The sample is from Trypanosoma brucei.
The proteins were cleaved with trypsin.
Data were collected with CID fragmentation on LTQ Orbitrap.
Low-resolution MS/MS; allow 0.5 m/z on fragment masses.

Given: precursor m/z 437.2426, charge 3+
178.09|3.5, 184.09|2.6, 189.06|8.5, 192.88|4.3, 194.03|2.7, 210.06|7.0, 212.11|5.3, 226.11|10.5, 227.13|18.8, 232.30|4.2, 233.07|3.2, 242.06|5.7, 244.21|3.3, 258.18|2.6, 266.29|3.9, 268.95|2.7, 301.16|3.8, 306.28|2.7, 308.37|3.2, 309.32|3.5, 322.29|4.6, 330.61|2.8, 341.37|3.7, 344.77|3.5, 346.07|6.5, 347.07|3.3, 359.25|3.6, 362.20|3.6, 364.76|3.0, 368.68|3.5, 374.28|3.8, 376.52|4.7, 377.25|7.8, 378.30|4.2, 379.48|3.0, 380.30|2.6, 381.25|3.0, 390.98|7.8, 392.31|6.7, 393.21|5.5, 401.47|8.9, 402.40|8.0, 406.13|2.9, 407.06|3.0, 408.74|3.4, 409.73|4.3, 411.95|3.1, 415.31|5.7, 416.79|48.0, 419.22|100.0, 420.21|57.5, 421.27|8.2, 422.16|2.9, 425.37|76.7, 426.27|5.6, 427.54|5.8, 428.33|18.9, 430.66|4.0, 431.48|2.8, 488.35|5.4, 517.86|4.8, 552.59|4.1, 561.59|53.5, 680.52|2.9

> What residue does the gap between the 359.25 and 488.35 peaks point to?
A residue mass of 129.04, that of glutamate (E), matches the observed gap of 129.10.

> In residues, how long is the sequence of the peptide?
Its length is 12 residues.

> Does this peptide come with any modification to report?
Nope.

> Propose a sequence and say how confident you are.
TSSGKTFLEALR, good

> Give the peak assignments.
{"y7++": 425.37, "y10++": 561.59, "b2": 189.06, "y4": 488.35, "y3": 359.25}

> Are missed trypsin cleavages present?
Yes: after K5 (1 in all).

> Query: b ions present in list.
b2.